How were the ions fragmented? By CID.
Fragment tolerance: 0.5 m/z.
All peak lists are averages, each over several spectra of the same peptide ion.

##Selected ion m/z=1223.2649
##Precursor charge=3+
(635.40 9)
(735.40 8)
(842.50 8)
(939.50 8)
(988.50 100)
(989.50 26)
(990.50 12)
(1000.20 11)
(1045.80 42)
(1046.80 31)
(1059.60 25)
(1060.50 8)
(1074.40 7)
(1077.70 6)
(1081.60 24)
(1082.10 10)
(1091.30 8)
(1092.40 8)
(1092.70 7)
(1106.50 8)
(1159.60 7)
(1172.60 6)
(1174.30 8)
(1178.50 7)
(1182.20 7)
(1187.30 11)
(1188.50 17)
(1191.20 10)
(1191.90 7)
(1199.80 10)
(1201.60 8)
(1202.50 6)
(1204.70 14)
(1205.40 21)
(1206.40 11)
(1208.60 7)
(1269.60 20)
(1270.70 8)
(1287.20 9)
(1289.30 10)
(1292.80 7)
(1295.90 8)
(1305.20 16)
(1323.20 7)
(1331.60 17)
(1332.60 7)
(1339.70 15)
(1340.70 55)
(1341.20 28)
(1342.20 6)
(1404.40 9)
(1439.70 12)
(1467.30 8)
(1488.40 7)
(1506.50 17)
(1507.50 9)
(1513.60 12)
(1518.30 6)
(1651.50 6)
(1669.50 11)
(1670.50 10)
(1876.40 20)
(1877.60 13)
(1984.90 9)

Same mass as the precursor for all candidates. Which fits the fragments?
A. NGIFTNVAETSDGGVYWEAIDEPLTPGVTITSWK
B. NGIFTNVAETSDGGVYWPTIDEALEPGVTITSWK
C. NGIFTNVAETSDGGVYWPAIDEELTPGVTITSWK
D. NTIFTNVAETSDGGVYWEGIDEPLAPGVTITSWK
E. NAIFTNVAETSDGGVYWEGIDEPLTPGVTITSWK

(D)
Count the b and y ions that match: 3 for A, 2 for B, 4 for C, 22 for D and 4 for E.

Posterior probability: 0.99
Interpreted peaks: y12++ 635.40 | y6 735.40 | y16++ 842.50 | y9 988.50 | y9 isotope 989.50 | y18++ 1000.20 | y10 1059.60 | y10 isotope 1060.50 | b10-NH3 1074.40 | y19++ 1081.60 | b10 1091.30 | y21++ 1159.60 | y11 1172.60 | b11 1178.50 | y22++ 1188.50 | b22-H2O++ 1191.20 | b22++ 1199.80 | y12 1269.60 | y12 isotope 1270.70 | y24++ 1289.30 | b24-H2O++ 1295.90 | b24++ 1305.20 | b25-H2O++ 1331.60 | y25++ 1339.70 | b25++ 1340.70 | y26++ 1404.40 | y27++ 1439.70 | b28++ 1467.30 | b15 1506.50 | b15 isotope 1507.50 | y14 1513.60 | b16 1669.50 | b18 1984.90